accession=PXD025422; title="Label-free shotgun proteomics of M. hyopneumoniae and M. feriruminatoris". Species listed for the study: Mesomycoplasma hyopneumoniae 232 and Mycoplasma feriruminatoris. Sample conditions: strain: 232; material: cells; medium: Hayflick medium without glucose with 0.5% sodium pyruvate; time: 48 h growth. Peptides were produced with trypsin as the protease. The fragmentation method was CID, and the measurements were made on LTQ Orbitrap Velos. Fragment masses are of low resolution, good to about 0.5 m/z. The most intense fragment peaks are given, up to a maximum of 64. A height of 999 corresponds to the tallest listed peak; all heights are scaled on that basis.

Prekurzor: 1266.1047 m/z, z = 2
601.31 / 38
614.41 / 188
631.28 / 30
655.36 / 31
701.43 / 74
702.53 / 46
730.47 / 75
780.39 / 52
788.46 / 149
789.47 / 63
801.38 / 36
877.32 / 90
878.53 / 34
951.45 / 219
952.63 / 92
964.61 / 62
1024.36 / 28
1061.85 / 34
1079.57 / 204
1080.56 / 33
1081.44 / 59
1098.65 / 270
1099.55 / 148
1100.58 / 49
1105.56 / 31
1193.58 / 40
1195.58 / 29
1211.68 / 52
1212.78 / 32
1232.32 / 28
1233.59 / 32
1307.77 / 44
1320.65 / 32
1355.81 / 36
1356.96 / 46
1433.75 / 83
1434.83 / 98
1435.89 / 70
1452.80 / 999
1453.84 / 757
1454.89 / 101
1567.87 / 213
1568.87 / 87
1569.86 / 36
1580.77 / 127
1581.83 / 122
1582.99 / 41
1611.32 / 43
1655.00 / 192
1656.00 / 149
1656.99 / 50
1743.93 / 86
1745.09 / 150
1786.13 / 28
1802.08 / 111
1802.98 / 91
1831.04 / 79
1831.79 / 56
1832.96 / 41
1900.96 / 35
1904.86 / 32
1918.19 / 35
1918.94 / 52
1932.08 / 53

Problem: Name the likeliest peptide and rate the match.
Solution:
1. LWVSDEFSDPSGLFYSSPEQLK [secure]

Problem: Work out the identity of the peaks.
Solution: 614.41 (y(5)), 701.43 (y(6)), 788.46 (y(7)), 951.45 (y(8)), 1098.65 (y(9)), 1211.68 (y(10)), 1355.81 (y(12)), 1452.80 (y(13)), 1567.87 (y(14)), 1655.00 (y(15)), 1802.08 (y(16)), 601.31 (b(5)), 730.47 (b(6)), 877.32 (b(7)), 964.61 (b(8)), 1079.57 (b(9)), 1320.65 (b(12)), 1433.75 (b(13)), 1580.77 (b(14)), 1743.93 (b(15)), 1831.04 (b(16)), 1434.83 (y(13)-18), 1900.96 (b(17)-17), 789.47 (y(7) iso1), 952.63 (y(8) iso1), 1099.55 (y(9) iso1), 1212.78 (y(10) iso1), 1453.84 (y(13) iso1), 1568.87 (y(14) iso1), 1581.83 (b(14) iso1), 1656.00 (y(15) iso1), 1802.98 (y(16) iso1)

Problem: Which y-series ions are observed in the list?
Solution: y5, y6, y7, y8, y9, y10, y12, y13, y14, y15 and y16.

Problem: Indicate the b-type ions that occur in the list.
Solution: b5, b6, b7, b8, b9, b12, b13, b14, b15 and b16.